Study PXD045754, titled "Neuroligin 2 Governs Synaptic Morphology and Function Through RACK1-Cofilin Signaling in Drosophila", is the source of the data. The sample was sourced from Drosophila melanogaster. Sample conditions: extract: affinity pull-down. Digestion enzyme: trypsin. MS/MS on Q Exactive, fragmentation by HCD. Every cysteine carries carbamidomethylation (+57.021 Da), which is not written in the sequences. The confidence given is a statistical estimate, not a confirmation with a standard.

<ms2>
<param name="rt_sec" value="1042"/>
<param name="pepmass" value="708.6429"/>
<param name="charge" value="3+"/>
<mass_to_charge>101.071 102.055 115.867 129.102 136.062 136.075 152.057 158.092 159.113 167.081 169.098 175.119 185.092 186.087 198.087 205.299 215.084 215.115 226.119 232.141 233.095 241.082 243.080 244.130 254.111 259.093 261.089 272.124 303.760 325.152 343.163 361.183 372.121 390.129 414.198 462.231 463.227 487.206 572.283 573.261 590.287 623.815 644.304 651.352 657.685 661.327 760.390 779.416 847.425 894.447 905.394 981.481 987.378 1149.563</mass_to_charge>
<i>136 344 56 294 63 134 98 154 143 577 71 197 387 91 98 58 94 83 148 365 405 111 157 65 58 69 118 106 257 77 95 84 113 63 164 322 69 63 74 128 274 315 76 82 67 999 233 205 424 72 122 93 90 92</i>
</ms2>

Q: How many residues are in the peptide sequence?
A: Peptide length = 19 residues.

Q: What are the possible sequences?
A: EMEEDKNESGQSVAQTEGR 99%

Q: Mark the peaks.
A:
101.071 immonium Q
102.055 a1
158.092 y1-17
175.119 y1
186.087 int. GQ
215.115 y2-17
232.141 y2
233.095 a2
241.082 int. EE-18
243.080 b2-18
244.130 int. DK
259.093 int. EE
261.089 b2
361.183 y3
372.121 b3-18
390.129 b3
462.231 y4
572.283 y5-18
573.261 y5-17
590.287 y5
644.304 y6-17
661.327 y6
760.390 y7
847.425 y8
987.378 b8-18

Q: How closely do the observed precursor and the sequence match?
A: The calculated m/z comes out at 708.6430, for an error of -0.2 ppm.

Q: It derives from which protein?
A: Bent, isoform F (bt, D1YSG0), residues 863 to 881 (shared; other genes: 1).

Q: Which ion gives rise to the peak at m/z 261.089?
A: m/z 261.089 = b2; the first 2 residues (EM), charge 1+.

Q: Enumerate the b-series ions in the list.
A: b2 and b3.